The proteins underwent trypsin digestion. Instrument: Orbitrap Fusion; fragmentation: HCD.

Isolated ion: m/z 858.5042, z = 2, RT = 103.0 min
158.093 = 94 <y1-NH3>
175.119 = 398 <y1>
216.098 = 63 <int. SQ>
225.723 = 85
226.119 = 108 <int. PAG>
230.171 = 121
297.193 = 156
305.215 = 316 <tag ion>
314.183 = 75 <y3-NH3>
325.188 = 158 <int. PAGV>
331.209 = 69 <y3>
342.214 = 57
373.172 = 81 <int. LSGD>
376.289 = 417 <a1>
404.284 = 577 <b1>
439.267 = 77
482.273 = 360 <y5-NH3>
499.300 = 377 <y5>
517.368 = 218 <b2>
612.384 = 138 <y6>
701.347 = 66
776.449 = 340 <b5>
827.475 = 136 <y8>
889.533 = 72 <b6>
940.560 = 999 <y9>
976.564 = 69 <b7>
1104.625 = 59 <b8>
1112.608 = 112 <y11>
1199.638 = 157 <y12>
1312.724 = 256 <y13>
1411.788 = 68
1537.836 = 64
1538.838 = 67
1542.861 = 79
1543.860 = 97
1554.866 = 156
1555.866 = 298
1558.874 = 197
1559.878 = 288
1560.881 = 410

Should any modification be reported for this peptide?
Yes, it carries a TMTpro tag on the N-terminus.

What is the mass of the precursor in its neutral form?
1714.994 Da = 2 × (m/z − 1.00728).

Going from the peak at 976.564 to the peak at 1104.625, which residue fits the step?
That is a gap of 128.061, so it matches glutamine (Q) (residue mass 128.059).

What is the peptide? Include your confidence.
[TMTpro]-VLSGDLSQLPAGVR
Assignment confidence: 0.99
Other candidates: none

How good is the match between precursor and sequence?
The mass error is +2.1 ppm, as the calculated m/z is 858.5024.

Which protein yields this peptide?
Phosphoenolpyruvate carboxykinase [GTP], mitochondrial (Pck2, F1LQJ7), residues 59 to 72; it is shared, with other genes numbering 1.

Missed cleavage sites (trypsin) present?
The peptide contains none.

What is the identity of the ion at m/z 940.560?
m/z 940.560 is labelled y9, which refers to the last 9 residues (LSQLPAGVR), charge 1+.